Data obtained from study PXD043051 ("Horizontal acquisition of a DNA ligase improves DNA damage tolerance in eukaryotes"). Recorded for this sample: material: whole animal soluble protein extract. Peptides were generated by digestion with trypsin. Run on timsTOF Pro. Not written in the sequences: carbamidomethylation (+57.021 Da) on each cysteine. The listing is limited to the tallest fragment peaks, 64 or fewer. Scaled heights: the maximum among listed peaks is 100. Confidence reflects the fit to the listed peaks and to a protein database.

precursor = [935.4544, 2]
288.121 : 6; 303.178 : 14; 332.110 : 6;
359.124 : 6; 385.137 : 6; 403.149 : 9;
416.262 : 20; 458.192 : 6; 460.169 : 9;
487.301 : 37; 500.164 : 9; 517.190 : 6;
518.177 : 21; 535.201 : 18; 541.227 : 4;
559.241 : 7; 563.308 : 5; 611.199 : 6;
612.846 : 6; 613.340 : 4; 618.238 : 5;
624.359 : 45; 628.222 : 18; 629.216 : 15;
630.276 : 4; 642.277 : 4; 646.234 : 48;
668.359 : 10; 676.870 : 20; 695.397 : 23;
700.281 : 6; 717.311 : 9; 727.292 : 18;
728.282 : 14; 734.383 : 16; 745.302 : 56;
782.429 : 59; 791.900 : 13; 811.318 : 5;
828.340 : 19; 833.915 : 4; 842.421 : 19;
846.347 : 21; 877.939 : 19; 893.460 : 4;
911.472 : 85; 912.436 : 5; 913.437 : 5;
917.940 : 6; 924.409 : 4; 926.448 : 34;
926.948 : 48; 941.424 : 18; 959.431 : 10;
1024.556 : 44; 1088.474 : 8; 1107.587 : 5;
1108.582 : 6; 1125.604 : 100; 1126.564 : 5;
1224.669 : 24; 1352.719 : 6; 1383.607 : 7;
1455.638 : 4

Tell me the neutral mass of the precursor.
1868.894 Da [(m/z − 1.00728) × 2].

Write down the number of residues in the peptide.
17 amino acid residues.

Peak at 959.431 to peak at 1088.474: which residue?
With a residue mass of 129.043, glutamate (E) matches the gap of 129.043.

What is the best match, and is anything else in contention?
{"DATDDQVTIESAHAIQR": "99%"}

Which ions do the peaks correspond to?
[(288.121, "b3"), (303.178, "y2"), (332.110, "internal-TDD"), (385.137, "b4-H2O"), (403.149, "b4"), (416.262, "y3"), (458.192, "internal-DDQV"), (460.169, "internal-TDDQ"), (487.301, "y4"), (500.164, "b5-H2O"), (518.177, "b5"), (563.308, "y10^2+"), (612.846, "y11^2+"), (618.238, "a6"), (624.359, "y5"), (628.222, "b6-H2O"), (646.234, "b6"), (668.359, "y12-NH3^2+"), (676.870, "y12^2+"), (695.397, "y6"), (717.311, "a7"), (727.292, "b7-H2O"), (728.282, "b7-NH3"), (734.383, "y13^2+"), (745.302, "b7"), (782.429, "y7"), (791.900, "y14^2+"), (828.340, "b8-H2O"), (833.915, "y15-NH3^2+"), (842.421, "y15^2+"), (846.347, "b8"), (877.939, "y16^2+"), (893.460, "y8-H2O"), (911.472, "y8"), (926.448, "precursor-H2O^2+"), (926.948, "precursor-NH3^2+"), (941.424, "b9-H2O"), (959.431, "b9"), (1024.556, "y9"), (1088.474, "b10"), (1107.587, "y10-H2O"), (1108.582, "y10-NH3"), (1125.604, "y10"), (1224.669, "y11"), (1352.719, "y12"), (1383.607, "b13")]

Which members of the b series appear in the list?
b3, b4, b5, b6, b7, b8, b9, b10 and b13.

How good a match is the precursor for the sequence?
The calculated m/z equals 935.4505; accordingly, the error equals +4.2 ppm.

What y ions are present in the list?
y2, y3, y4, y5, y6, y7, y8, y9, y10, y11, y12, y13, y14, y15 and y16.

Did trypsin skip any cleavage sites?
Missed sites: 0.